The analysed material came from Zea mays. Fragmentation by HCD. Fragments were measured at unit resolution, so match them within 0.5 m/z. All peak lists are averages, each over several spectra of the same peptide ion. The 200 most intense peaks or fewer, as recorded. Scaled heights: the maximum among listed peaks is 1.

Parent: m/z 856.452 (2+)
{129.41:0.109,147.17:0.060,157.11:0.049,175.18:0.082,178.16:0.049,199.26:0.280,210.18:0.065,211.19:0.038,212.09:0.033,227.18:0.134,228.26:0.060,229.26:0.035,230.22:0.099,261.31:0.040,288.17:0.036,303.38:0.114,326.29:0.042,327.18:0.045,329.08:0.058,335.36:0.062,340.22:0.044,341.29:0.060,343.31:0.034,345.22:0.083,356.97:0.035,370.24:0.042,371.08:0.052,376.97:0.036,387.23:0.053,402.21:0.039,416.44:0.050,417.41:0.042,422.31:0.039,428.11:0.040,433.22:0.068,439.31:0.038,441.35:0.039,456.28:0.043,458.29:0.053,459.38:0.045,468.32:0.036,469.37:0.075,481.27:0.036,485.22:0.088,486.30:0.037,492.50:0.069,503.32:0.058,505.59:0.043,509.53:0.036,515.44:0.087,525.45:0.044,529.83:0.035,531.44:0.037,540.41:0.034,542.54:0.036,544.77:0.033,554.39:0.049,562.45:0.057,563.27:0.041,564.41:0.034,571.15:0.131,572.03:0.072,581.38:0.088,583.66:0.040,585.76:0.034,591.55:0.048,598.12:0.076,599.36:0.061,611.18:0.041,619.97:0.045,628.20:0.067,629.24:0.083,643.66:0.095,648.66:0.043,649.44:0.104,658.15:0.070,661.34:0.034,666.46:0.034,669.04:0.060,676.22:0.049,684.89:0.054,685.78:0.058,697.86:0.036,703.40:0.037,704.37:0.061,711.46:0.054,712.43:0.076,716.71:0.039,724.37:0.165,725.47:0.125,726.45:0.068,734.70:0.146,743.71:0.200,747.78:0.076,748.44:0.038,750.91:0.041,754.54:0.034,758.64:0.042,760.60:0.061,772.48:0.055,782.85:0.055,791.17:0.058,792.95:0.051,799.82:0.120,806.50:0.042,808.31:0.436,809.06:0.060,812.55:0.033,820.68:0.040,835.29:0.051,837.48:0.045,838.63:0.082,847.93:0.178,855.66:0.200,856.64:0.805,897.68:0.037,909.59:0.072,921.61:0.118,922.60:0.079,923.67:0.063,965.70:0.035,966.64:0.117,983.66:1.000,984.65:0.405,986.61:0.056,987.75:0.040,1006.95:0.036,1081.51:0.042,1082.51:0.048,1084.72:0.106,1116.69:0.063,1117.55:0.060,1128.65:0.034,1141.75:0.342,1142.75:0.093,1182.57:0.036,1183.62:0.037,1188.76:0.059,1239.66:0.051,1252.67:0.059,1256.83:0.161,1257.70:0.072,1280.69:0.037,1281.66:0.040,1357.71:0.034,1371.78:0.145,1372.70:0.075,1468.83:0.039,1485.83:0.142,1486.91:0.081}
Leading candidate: LLNDDGTPNEQVIRK
How sure: 99%
Competing matches: none close
Modified residues: none | Theoretical neutral mass: 1710.8901 Da | Explained intensity: 35% | Bond coverage: 12 of 14 | Order taken from the database: P8-N9
Marked peaks:
- y1, 147.17
- a2, 199.26
- b2, 227.18
- y2, 303.38
- b3, 341.29
- y3, 416.44
- b4-NH3, 439.31
- b4, 456.28
- y4, 515.44
- b5-NH3, 554.39
- y11^2, 629.24
- y5, 643.66
- b7-H2O, 711.46
- b7-NH3, 712.43
- y13^2, 743.71
- y6-H2O, 754.54
- y6, 772.48
- y8-H2O, 965.70
- y8-NH3, 966.64
- y8, 983.66
- y8 M+1, 984.65
- y9, 1084.72
- y10, 1141.75
- y10 M+1, 1142.75
- y11, 1256.83
- y11 M+1, 1257.70
- y12, 1371.78
- y12 M+1, 1372.70
- y13-NH3, 1468.83
- y13, 1485.83
- y13 M+1, 1486.91